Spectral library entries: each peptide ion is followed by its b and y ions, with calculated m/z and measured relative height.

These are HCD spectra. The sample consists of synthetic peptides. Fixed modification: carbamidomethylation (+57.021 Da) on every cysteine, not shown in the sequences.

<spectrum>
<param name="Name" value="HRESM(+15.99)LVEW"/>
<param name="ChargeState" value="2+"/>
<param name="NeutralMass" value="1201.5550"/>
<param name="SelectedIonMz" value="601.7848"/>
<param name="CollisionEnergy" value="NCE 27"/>
<mass>205.097 294.167 329.142 334.140 385.684 433.208 435.219 499.740 657.277 770.361 869.430 998.472</mass>
<intensity>34 3 15 16 52 2 52 100 9 24 73 43</intensity>
<annotation>"y1" "b2" "b5++" "y2" "b6++" "y3" "b7++" "b8++" "b5" "b6" "b7" "b8"</annotation>
</spectrum>

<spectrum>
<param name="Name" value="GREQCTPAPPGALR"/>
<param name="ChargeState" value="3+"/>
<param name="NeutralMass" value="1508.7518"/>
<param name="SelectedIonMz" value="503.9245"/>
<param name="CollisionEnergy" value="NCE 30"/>
<mass>175.119 214.130 236.119 257.161 305.687 316.134 343.172 366.658 389.732 415.185 416.262 450.703 471.231 499.230 513.314 610.367 631.262 681.404 732.309 778.457 829.362 879.505 900.399</mass>
<intensity>6 2 2 16 98 3 3 6 5 9 7 3 11 1 68 100 8 10 28 59 2 1 35</intensity>
<annotation>"y1" "b2" "b4++" "y5++" "y6++" "b5++" "b3" "b6++" "y8++" "b7++" "y4" "b8++" "b4" "b9++" "y5" "y6" "b5" "y7" "b6" "y8" "b7" "y9" "b8"</annotation>
</spectrum>

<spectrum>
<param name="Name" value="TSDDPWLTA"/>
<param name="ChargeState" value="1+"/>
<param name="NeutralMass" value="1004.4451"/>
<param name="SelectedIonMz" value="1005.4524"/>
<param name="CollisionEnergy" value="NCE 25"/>
<mass>419.141 516.194 587.319 702.273 815.357 916.405</mass>
<intensity>5 9 34 36 100 42</intensity>
<annotation>"b4" "b5" "y5" "b6" "b7" "b8"</annotation>
</spectrum>

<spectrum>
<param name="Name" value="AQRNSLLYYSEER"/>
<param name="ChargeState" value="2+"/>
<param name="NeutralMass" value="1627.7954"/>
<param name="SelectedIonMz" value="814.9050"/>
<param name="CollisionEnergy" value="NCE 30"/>
<mass>175.119 200.103 304.162 356.204 470.247 520.236 670.363 683.299 783.447 846.363 946.510 959.447 1072.531 1109.574 1159.563 1273.606 1325.648 1454.691</mass>
<intensity>74 20 100 28 8 22 9 25 25 32 20 28 14 24 16 45 73 42</intensity>
<annotation>"y1" "b2" "y2" "b3" "b4" "y4" "b6" "y5" "b7" "y6" "b8" "y7" "y8" "b9" "y9" "y10" "b11" "b12"</annotation>
</spectrum>

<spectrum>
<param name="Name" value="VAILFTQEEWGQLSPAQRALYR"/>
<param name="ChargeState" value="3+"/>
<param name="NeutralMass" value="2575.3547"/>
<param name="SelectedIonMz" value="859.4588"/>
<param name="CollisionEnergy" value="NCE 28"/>
<mass>171.113 175.119 284.197 397.281 487.780 531.296 544.349 587.838 651.867 680.378 773.418 837.939 902.460 966.490 1017.014 1031.541 1090.548 1147.090 1203.632 1239.150</mass>
<intensity>21 3 47 11 6 7 3 2 4 14 18 18 31 30 84 1 100 48 11 4</intensity>
<annotation>"b2" "y1" "b3" "b4" "y8++" "y9++" "b5" "y10++" "y11++" "y12++" "y13++" "y14++" "y15++" "y16++" "y17++" "b9" "y18++" "y19++" "y20++" "y21++"</annotation>
</spectrum>

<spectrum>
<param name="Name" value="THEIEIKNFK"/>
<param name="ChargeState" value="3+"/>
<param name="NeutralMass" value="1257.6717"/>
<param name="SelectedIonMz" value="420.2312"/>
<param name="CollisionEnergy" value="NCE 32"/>
<mass>147.113 239.114 294.181 325.205 368.156 408.224 481.241 483.256 536.319 579.319 610.283 649.403 723.367 778.446 891.530</mass>
<intensity>67 100 29 54 81 73 41 7 71 19 44 25 15 27 7</intensity>
<annotation>"y1" "b2" "y2" "y5++" "b3" "y3" "b4" "b8++" "y4" "y9++" "b5" "y5" "b6" "y6" "y7"</annotation>
</spectrum>

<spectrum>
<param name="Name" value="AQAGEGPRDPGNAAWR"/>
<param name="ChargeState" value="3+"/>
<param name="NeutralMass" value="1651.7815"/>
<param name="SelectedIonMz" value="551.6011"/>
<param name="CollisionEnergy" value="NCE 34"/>
<mass>175.119 200.103 252.140 271.140 361.198 386.198 432.235 503.272 570.289 598.800 617.315 663.321 674.337 691.832 727.350 771.390 791.379 882.406 886.417</mass>
<intensity>7 23 1 4 2 1 3 3 4 28 2 4 3 33 100 30 2 1 2</intensity>
<annotation>"y1" "b2" "y4++" "b3" "y2" "y7++" "y3" "y4" "y10++" "y11++" "y5" "y12++" "y6" "y13++" "y14++" "y7" "y15++" "b9" "y8"</annotation>
</spectrum>

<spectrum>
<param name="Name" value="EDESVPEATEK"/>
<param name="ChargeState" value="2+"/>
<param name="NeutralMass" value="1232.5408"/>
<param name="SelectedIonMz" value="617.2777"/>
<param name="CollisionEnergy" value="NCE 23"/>
<mass>147.113 245.077 276.155 337.671 374.119 377.203 448.240 461.151 495.243 560.220 577.283 674.336 773.404 860.436 989.479 1104.505</mass>
<intensity>1 7 1 3 4 2 2 3 1 6 2 100 6 9 5 1</intensity>
<annotation>"y1" "b2" "y2" "y6++" "b3" "y3" "y4" "b4" "y9++" "b5" "y5" "y6" "y7" "y8" "y9" "y10"</annotation>
</spectrum>

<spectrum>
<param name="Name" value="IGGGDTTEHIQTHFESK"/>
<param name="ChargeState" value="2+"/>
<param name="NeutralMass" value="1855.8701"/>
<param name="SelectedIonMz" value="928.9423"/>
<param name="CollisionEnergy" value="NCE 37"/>
<mass>147.113 171.113 228.134 234.145 363.187 400.183 510.256 563.786 647.315 674.318 678.831 729.355 731.321 748.362 812.374 843.890 868.380 872.400 876.421 981.464 989.505 1109.522 1126.564 1210.570 1255.607 1347.629 1356.654 1457.702</mass>
<intensity>26 19 10 100 31 16 68 7 46 8 4 8 11 40 4 4 70 10 31 21 26 24 29 11 8 7 8 4</intensity>
<annotation>"y1" "b2" "b3" "y2" "y3" "b5" "y4" "y9++" "y5" "b13++" "y11++" "y12++" "b8" "y6" "b15++" "y15++" "b9" "y16++" "y7" "b10" "y8" "b11" "y9" "b12" "y10" "b13" "y11" "y12"</annotation>
</spectrum>

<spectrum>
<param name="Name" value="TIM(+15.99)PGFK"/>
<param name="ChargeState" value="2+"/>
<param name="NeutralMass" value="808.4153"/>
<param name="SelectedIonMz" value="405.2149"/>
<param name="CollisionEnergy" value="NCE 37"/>
<mass>147.113 215.139 224.631 294.181 351.203 362.174 448.255 595.291 708.375</mass>
<intensity>33 29 1 40 43 3 100 19 1</intensity>
<annotation>"y1" "b2" "y4++" "y2" "y3" "b3" "y4" "y5" "y6"</annotation>
</spectrum>